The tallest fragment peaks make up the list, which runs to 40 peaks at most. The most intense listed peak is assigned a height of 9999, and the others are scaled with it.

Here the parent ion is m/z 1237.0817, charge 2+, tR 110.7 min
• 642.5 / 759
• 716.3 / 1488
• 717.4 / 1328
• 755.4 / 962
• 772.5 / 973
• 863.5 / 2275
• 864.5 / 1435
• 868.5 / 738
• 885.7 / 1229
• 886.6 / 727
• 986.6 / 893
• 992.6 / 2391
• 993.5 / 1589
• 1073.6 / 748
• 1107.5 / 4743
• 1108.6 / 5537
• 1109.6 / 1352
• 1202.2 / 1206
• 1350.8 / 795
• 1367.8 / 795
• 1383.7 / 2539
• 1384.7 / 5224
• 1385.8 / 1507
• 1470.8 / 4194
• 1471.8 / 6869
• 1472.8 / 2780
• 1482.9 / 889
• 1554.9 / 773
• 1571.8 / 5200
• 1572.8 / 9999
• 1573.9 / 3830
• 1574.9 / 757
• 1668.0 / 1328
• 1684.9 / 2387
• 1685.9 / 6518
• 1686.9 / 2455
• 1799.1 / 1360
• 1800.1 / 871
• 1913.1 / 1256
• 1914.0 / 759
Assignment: FTAQNNLLTSYIDEFNYEYK (fairly high)
Elemental formula: C114H161N25O37; Mass error: +0.1 ppm; Protein's organism: Mesomycoplasma hyopneumoniae; Order not shown by the fragments: F1-L7, Y11-I12, N16-K20
Fragment ions: y5 716.3 | y6 863.5 | y7 992.6 | y8 1107.5 | y10 1383.7 | y11 1470.8 | y12 1571.8 | y13 1684.9 | y12-NH3 1554.9 | b7-NH3 772.5 | b8-NH3 885.7 | b9-NH3 986.6 | b10-NH3 1073.6 | y6 13C 864.5 | b8-NH3 13C 886.6 | y7 13C 993.5

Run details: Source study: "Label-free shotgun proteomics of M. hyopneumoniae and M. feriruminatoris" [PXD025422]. Species listed for the study: Mesomycoplasma hyopneumoniae 232 and Mycoplasma feriruminatoris. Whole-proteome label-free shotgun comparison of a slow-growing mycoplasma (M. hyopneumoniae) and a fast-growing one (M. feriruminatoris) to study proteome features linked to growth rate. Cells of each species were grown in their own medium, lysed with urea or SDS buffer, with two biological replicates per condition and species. Sample conditions: strain: 232; material: cells; medium: Hayflick medium without glucose with 0.5% sodium pyruvate; time: 48 h growth. The digesting enzyme was trypsin. Tandem mass spectra were obtained on LTQ Orbitrap Velos by means of CID fragmentation. Fragments were measured at unit resolution, so match them within 0.5 m/z.